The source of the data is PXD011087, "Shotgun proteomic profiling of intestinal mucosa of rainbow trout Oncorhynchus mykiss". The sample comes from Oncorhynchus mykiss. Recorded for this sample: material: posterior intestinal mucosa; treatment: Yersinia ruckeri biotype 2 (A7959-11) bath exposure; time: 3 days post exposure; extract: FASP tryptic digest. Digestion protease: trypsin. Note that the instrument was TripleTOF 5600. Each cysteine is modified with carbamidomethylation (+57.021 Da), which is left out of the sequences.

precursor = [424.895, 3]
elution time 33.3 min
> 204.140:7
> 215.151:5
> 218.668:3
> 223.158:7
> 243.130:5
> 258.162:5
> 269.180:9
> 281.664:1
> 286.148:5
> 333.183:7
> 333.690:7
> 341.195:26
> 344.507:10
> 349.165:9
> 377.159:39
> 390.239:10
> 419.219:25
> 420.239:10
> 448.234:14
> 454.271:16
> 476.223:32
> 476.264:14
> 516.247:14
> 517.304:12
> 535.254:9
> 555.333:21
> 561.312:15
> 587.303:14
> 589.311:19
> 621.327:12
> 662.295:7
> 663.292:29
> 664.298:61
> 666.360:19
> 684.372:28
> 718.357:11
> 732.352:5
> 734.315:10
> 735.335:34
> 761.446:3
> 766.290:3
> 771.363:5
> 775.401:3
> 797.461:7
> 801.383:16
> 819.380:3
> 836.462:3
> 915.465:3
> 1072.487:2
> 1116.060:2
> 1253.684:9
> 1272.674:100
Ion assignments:
* 341.20 = y3+ +HGK
* 454.27 = y4+ +L
* 555.33 = y5+ +T
* 684.37 = y6+ +E
* 797.46 = y7+ +I
* 517.30 = y9++ +HV
* 377.16 = b3+ +[Gln->pyro-Glu]-QQH
* 476.22 = b4+ +V
* 589.31 = b5+ +I
* 718.36 = b6+ +E
* 666.36 = y6-H2O+
* 333.69 = y6-H2O++
* 286.15 = b5-H2O++
* 801.38 = b7-H2O+
* 915.47 = b8-NH3+
* 349.17 = a3+
* 448.23 = a4+
* 419.22 = precursor-NH3+++
* 1272.67 = precursor+
Assignment: [Gln->pyro-Glu]-QQHVIETLHGK (prob. 0.99)
Formula: C56H89N17O17 | Share of listed intensity explained: 55% | Cleavages seen: 7 of 10 | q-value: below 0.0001 | Precursor neutral mass: 1271.663 Da | Order not shown by the fragments: Q1-Q2, H9-K11